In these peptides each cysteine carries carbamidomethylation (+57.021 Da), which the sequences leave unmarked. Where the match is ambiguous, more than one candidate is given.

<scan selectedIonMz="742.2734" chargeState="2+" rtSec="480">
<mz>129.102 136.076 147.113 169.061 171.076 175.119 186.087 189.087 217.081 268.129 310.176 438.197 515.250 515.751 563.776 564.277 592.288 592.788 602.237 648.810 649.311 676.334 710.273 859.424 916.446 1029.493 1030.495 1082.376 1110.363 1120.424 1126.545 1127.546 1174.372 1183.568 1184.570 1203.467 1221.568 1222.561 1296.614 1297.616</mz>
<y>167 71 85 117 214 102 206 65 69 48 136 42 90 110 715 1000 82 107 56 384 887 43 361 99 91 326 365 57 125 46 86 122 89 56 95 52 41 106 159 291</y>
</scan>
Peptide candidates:
1. SEM[+15.9949]ECQNQEYK + a sodium ion in place of a proton (+21.982 Da) (site open) 40%
Precursor neutral mass: 1482.532 Da
Fragment matches: 147.113 y1, 310.176 y2, 1120.424 y8, 217.081 b2, 1174.372 b9, 129.102 y1-18, 1203.467 y9-64, 189.087 a2, 710.273 precursor-64^2+, 136.076 imm. Y

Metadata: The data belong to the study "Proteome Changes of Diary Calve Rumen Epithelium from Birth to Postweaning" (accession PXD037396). This sample is of Bos taurus origin. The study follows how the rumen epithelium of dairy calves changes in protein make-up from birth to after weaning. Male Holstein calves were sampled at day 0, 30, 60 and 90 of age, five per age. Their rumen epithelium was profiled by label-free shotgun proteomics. Conditions of this sample: strain: Holstein; material: rumen epithelium. Proteolysis: trypsin. Data were collected with HCD fragmentation on Q Exactive HF.